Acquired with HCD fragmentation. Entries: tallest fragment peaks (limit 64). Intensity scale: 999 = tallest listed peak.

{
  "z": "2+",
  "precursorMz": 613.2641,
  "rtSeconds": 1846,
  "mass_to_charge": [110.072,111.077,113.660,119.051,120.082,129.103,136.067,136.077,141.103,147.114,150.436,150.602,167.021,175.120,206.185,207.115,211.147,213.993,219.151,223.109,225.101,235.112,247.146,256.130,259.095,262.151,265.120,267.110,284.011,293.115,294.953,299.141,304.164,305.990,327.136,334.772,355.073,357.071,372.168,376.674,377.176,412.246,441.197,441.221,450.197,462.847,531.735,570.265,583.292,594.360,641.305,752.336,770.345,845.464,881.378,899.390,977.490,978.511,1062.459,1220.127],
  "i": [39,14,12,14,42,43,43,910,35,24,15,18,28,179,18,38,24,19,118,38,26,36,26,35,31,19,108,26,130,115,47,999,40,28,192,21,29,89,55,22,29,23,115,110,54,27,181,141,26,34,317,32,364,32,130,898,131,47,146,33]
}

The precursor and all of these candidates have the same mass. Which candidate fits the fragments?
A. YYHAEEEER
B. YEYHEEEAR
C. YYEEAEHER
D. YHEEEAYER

C, namely YYEEAEHER. Looking at matched b and y ions, we get 7 for A, 5 for B, 11 for C and 4 for D.

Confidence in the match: almost certain, 99%
Explained peaks: y1 (175.120), y2 (304.164), y3 (441.221), y4 (570.265), y5 (641.305), y6 (770.345), y7 (899.390), y7^2+ (450.197), y8 (1062.459), y8^2+ (531.735), b2 (327.136), y6-18 (752.336), y6-18^2+ (376.674), y7-18 (881.378), y7-18^2+ (441.197), a2 (299.141), internal EE (259.095), internal YE-28 (265.120), internal EH (267.110), internal YE (293.115), H immonium (110.072), Y immonium (136.077)